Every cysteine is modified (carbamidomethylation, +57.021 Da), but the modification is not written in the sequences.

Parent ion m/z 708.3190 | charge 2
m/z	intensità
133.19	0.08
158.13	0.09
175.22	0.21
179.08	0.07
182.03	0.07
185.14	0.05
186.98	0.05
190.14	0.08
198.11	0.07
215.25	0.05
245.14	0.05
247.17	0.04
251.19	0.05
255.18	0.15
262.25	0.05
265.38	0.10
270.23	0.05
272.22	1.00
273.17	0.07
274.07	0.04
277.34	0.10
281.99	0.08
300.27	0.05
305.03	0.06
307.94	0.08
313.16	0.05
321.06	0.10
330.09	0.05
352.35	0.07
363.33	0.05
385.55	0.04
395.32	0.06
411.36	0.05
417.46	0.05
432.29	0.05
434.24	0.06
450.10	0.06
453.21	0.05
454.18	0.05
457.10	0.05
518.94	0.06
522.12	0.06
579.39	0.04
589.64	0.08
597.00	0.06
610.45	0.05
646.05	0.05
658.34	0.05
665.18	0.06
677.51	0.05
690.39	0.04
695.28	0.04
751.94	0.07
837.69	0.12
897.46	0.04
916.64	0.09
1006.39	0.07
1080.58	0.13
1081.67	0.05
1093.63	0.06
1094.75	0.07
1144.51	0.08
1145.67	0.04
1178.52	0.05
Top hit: (ac)-M(ox)MEELHSLDPR
Match probability: 65%
Alternatives: (ac)-MM(ox)EELHSLDPR (35%)
Source protein: Serine/threonine-protein kinase tousled-like 2 (TLK2, Q86UE8)
Position in protein: 1-11
Taxon: Homo sapiens
Precursor neutral mass: 1414.623 Da
Assignments, taking the likeliest candidate: 175.22 is y1 | 272.22 is y2 | 837.69 is y7 | 190.14 is b1 | 321.06 is b2 | 579.39 is b4 | 1144.51 is b9 | 158.13 is y1-NH3 | 255.18 is y2-NH3 | 432.29 is b3-H2O | 1145.67 is b9 M+1

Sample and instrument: In terms of species, the sample is from Homo sapiens. The study asks how Tousled-like kinases TLK1 and TLK2 are recruited to damaged chromatin. This dataset holds tandem affinity purification mass spectrometry of tagged wild-type TLK1 and TLK2 expressed in HEK293T cells to identify their interaction partners. Run on Orbitrap Fusion. MS2 resolution: low (0.5 m/z tolerance).